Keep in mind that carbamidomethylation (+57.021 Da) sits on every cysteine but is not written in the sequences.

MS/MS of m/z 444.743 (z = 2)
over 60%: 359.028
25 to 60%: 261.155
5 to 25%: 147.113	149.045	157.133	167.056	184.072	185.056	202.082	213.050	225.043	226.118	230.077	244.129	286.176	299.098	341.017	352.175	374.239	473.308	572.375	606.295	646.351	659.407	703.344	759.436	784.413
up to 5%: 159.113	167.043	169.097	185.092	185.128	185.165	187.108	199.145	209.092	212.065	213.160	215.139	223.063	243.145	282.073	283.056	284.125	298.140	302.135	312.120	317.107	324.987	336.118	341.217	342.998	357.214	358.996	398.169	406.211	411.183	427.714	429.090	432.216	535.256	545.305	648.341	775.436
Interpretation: NDSVVINK
Confidence: likely, 70%
Other possibilities: NDSVVLNK - unlikely, 25%
Observed mass: 887.471 Da
Peak assignments for the first candidate: 261.155 = y2, 473.308 = y4, 374.239 = y3, 230.077 = b2, 659.407 = y6, 147.113 = y1, 202.082 = a2, 299.098 = b3-H2O, 286.176 = int. SVV, 244.129 = y2-NH3, 572.375 = y5, 213.050 = b2-NH3, 302.135 = int. DSV, 284.125 = int. DSV-H2O, 317.107 = b3, 398.169 = b4-H2O, 357.214 = y3-NH3, 212.065 = b2-H2O, 243.145 = y2-H2O

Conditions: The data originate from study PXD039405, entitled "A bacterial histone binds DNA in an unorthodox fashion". Digestion protease: trypsin. Fragmentation was done with HCD.